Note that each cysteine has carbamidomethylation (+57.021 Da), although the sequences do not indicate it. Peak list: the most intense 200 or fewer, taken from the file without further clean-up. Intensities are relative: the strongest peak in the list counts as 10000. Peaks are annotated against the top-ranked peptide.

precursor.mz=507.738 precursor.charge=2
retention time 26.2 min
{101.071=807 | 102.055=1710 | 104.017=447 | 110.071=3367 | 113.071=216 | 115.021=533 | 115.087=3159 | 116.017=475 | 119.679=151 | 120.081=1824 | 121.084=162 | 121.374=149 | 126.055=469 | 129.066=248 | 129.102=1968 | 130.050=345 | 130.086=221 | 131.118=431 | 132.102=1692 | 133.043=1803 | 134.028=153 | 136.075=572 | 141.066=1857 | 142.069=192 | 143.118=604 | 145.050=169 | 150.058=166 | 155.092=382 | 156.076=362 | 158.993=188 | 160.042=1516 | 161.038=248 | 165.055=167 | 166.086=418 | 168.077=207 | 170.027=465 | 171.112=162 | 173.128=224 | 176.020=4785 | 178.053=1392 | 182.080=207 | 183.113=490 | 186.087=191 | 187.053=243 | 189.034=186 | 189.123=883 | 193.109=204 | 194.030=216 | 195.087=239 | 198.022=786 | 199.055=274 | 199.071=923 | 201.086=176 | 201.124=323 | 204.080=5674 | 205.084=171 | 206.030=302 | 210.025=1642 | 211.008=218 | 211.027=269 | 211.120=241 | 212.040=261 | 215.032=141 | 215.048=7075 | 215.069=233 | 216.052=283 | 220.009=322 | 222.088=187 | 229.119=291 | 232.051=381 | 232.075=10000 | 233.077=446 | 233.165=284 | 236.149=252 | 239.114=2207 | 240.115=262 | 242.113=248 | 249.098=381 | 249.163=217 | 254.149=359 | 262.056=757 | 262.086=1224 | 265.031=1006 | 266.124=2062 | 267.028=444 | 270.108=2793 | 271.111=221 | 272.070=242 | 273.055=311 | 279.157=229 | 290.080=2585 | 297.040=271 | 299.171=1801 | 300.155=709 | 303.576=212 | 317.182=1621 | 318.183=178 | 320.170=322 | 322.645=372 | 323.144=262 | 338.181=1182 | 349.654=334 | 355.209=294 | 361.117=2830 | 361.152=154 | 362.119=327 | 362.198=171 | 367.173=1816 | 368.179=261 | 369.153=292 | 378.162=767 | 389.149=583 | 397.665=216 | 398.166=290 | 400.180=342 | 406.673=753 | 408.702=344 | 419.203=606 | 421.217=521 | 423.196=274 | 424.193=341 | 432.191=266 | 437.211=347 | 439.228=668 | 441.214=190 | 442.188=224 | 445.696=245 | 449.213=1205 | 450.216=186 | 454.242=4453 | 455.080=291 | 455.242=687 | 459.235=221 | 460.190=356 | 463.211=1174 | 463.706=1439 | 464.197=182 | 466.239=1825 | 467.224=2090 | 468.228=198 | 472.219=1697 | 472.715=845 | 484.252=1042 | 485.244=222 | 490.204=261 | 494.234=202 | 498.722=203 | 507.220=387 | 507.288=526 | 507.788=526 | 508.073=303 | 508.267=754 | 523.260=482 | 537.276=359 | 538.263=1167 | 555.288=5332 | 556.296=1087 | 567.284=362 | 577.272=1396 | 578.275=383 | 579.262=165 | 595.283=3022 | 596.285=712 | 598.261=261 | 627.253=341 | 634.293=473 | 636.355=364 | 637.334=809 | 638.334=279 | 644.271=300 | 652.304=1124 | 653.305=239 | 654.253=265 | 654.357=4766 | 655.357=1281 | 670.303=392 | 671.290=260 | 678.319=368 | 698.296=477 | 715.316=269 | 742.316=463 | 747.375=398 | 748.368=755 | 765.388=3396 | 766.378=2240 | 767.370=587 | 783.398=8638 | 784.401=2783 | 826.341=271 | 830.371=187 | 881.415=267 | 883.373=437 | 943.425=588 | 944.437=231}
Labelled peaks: 132.102 = y1, 189.123 = y2, 317.182 = y3, 454.242 = y4, 555.288 = y5, 654.357 = y6, 783.398 = y7, 943.425 = y8, 472.219 = y8^2, 232.075 = b2, 361.117 = b3, 460.190 = b4, 698.296 = b6, 349.654 = b6^2, 883.373 = b8, 442.188 = b8^2, 171.112 = y2-H2O, 299.171 = y3-H2O, 300.155 = y3-NH3, 437.211 = y4-NH3, 537.276 = y5-H2O, 538.263 = y5-NH3, 637.334 = y6-NH3, 765.388 = y7-H2O, 766.378 = y7-NH3, 463.211 = y8-H2O^2, 463.706 = y8-NH3^2, 204.080 = a2, 432.191 = a4, 173.128 = internal VT-CO, 183.113 = internal VT-H2O, 186.087 = internal QG, 201.124 = internal VT, 211.120 = internal TH-CO, 229.119 = internal EV, 239.114 = internal TH, 262.086 = internal CE-CO, 266.124 = internal HQ, 272.070 = internal CE-H2O, 290.080 = internal CE, 320.170 = internal VTH-H2O, 323.144 = internal HQG, 338.181 = internal VTH, 367.173 = internal THQ, 389.149 = internal CEV, 424.193 = internal THQG, 466.239 = internal VTHQ, 467.224 = internal EVTH, 101.071 = imm. Q, 102.055 = imm. E, 110.071 = imm. H, 133.043 = imm. C(cam), 205.084 = a2 isotope, 233.077 = b2 isotope, 240.115 = internal TH isotope, 318.183 = y3 isotope, 362.119 = b3 isotope, 368.179 = internal THQ isotope, 455.242 = y4 isotope, 468.228 = internal EVTH isotope, 556.296 = y5 isotope, 638.334 = y6-NH3 isotope, 655.357 = y6 isotope, 784.401 = y7 isotope, 944.437 = y8 isotope
Likeliest peptide: ACEVTHQGL (99%)
Chemical formula: C41H67N13O15S | Theoretical neutral mass: 1013.4600 Da | Intensity explained: 57% | Neutral mass: 1013.461 Da | Residues the ladder does not order: none

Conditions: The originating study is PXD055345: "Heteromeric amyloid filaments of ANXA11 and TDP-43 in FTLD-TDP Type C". Species sampled: Homo sapiens. Sample details: material: prefrontal cortex, sarkosyl-insoluble filament extract; clinical group: FTLD-TDP type C; extract: sarkosyl-insoluble, chymotrypsin digest; fraction: 1. Digestion enzyme: chymotrypsin. Mass spectrometer: Q Exactive Plus. Fragmentation method: HCD.